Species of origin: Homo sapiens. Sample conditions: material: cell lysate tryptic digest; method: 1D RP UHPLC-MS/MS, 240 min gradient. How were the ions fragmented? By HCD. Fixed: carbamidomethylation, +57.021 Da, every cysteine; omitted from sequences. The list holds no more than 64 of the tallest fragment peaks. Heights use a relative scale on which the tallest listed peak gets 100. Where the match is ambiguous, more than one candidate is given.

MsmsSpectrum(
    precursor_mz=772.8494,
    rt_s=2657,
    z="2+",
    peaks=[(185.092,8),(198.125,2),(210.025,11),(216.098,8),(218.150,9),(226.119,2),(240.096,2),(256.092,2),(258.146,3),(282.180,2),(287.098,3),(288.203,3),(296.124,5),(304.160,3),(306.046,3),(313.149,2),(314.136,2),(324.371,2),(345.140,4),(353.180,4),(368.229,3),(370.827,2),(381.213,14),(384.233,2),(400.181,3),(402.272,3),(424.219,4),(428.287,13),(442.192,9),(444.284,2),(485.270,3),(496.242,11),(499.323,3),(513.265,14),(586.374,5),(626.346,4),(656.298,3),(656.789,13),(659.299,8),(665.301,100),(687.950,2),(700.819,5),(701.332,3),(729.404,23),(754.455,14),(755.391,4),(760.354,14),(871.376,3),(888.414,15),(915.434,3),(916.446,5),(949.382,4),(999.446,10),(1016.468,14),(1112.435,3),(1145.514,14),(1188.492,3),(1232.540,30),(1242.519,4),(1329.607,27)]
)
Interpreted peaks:
| m/z | ion |
|---|---|
| 218.150 | y2 |
| 381.213 | y3 |
| 496.242 | y4 |
| 659.299 | y5 |
| 760.354 | y6 |
| 888.414 | y7 |
| 1016.468 | y8 |
| 1145.514 | y9 |
| 1232.540 | y10 |
| 1329.607 | y11 |
| 665.301 | y11++ |
| 700.819 | y12++ |
| 216.098 | b3 |
| 313.149 | b4 |
| 400.181 | b5 |
| 871.376 | y7-NH3 |
| 999.446 | y8-NH3 |
| 656.298 | y11-H2O++ |
| 656.789 | y11-NH3++ |
| 185.092 | internal PS |
| 226.119 | internal GAP |
| 296.124 | internal PSE-H2O |
| 314.136 | internal PSE |
| 345.140 | internal SEQ |
| 442.192 | internal PSEQ |
Best candidate: SGAPSEQQTYDYAK (prob. 0.99)
Formula: C66H97N17O26 | Mass error: +3.4 ppm | Explained intensity: 67% | Protein's organism: Homo sapiens | Neutral mass: 1543.684 Da